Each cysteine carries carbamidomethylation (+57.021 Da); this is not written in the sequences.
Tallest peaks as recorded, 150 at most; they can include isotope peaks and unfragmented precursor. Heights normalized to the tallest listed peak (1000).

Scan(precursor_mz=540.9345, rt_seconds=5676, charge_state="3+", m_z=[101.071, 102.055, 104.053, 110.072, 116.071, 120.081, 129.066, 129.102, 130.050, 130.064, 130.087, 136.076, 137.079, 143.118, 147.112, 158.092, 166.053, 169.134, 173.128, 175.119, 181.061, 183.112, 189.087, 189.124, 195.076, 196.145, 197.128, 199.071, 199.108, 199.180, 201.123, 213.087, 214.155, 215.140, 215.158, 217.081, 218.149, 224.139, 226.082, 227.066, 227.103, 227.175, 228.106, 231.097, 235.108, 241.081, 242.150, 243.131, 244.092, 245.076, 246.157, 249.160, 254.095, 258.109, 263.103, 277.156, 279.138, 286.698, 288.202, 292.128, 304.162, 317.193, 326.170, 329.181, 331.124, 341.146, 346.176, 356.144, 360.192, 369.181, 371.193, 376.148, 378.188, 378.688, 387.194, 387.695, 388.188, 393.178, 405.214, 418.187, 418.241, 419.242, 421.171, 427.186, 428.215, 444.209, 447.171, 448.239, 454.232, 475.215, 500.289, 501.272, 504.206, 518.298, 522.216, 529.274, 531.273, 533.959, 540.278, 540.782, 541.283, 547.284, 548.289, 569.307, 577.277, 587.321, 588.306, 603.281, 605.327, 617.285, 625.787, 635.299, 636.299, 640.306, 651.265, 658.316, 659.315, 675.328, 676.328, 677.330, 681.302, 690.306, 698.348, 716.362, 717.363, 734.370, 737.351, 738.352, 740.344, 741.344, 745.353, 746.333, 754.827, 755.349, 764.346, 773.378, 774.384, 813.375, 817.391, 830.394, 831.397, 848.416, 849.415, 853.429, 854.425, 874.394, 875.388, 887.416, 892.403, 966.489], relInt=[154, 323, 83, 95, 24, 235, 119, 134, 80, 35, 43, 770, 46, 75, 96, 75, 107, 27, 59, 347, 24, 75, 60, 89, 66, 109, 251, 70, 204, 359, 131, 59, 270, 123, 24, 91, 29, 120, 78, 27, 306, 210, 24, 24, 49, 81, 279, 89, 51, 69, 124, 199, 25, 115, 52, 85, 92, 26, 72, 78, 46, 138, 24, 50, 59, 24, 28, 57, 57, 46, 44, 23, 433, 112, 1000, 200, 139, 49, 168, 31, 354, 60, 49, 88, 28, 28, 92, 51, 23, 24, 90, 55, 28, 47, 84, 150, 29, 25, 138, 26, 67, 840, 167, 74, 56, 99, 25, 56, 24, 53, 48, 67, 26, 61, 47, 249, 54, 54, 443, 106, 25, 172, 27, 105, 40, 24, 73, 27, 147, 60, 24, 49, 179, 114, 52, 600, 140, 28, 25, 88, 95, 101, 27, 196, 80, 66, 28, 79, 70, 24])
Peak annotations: 175.119 is y1, 246.157 is y2, 317.193 is y3, 418.241 is y4, 547.284 is y5, 676.328 is y6, 773.378 is y7, 387.194 is y7^2+, 887.416 is y8, 242.150 is b2, 405.214 is b3, 518.298 is b4, 605.327 is b5, 734.370 is b6, 848.416 is b7, 158.092 is y1-NH3, 529.274 is y5-H2O, 658.316 is y6-H2O, 378.188 is y7-H2O^2+, 224.139 is b2-H2O, 388.188 is b3-NH3, 500.289 is b4-H2O, 501.272 is b4-NH3, 587.321 is b5-H2O, 588.306 is b5-NH3, 716.362 is b6-H2O, 831.397 is b7-NH3, 101.071 is a1, 214.155 is a2, 173.128 is internal LS-CO, 183.112 is internal LS-H2O, 189.087 is internal SE-CO, 199.071 is internal SE-H2O, 199.108 is internal PE-CO, 201.123 is internal LS, 213.087 is internal ET-H2O, 217.081 is internal SE, 226.082 is internal EN-H2O, 227.103 is internal PE, 231.097 is internal ET, 244.092 is internal EN, 249.160 is internal IY-CO, 277.156 is internal IY, 331.124 is internal SEN, 341.146 is internal ENP, 356.144 is internal PEE, 444.209 is internal LSEN, 102.055 is imm. E, 136.076 is imm. Y, 137.079 is imm. Y iso1, 215.158 is a2 iso1, 228.106 is internal PE iso1, 378.688 is y7-H2O^2+ iso1, 387.695 is y7^2+ iso1, 419.242 is y4 iso1, 548.289 is y5 iso1, 659.315 is y6-H2O iso1, 677.330 is y6 iso1, 717.363 is b6-H2O iso1, 774.384 is y7 iso1, 849.415 is b7 iso1
Ranking: {"QIYLSENPEETAAR": "99%"}
Modifications: none; Elemental formula: C69H109N19O26; Calculated monoisotopic mass: 1619.7791 Da; Intensity explained: 62%; From protein: DCC-interacting protein 13-alpha (APPL1, Q9UKG1); Residues: 376-389

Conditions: The biological material was derived from Homo sapiens. Recorded for this sample: material: colorectal tissue, microdissected cells (FFPE); clinical group: cancer. Peptides were produced with trypsin as the protease. Spectra were acquired by HCD fragmentation.